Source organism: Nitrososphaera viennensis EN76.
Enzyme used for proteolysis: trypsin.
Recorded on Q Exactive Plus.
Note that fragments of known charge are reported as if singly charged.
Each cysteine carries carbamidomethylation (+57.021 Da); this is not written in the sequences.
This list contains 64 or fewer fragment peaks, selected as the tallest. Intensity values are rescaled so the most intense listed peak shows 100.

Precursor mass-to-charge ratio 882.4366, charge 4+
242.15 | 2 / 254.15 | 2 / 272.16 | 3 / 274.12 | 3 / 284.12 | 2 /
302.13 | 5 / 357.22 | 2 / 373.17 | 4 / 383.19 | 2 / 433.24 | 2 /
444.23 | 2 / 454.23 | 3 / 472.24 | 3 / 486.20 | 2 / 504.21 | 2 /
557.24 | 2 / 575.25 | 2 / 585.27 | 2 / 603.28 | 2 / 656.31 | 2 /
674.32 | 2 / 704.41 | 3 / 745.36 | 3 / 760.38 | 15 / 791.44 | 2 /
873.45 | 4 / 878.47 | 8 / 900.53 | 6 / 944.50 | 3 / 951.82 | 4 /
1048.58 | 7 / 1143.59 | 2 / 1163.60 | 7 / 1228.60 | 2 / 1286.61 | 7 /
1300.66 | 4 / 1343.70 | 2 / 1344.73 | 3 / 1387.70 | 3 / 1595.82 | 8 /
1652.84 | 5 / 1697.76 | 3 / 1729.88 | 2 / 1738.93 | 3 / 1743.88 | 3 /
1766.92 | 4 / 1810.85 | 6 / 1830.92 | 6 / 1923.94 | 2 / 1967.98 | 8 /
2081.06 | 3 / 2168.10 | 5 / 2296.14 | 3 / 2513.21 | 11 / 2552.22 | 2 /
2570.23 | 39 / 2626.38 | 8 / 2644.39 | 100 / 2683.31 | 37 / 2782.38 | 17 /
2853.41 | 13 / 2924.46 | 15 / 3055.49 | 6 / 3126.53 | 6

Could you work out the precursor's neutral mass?
3525.717 Da, from (m/z − 1.00728) × 4.

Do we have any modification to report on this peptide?
Negative.

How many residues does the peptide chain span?
34 residues in total.

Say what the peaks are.
433.24 y_4, 760.38 y_7 +PTE, 944.50 y_9 +AL, 1729.88 y_16, 1830.92 y_17 +T, 1967.98 y_18 +H, 2081.06 y_19 +L, 2168.10 y_20 +S, 2296.14 y_21 +Q, 1228.60 y_22²⁺ +C, 2513.21 y_23 +G, 2570.23 y_24 +G, 2683.31 y_25 +L, 2782.38 y_26 +V, 2853.41 y_27 +A, 951.82 y_27³⁺, 2924.46 y_28 +A, 3055.49 y_29 +M, 3126.53 y_30 +A, 272.16 b_3 +VAT, 472.24 b_5 +EA, 603.28 b_6 +M, 674.32 b_7 +A, 745.36 b_8 +A, 2552.22 y_24-H2O, 254.15 b_3-H2O, 383.19 b_4-H2O, 454.23 b_5-H2O, 585.27 b_6-H2O, 656.31 b_7-H2O, 242.15 internal AAV, 274.12 internal AMA, 284.12 internal ATE-H2O, 302.13 internal ATE, 373.17 internal ATEA

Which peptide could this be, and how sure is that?
VATEAMAAVLGGCQSLHTNSRDEALALPTEQSAK - 0.99

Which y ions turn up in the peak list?
y4, y7, y9, y16, y17, y18, y19, y20, y21, y22, y23, y24, y25, y26, y27, y28, y29 and y30.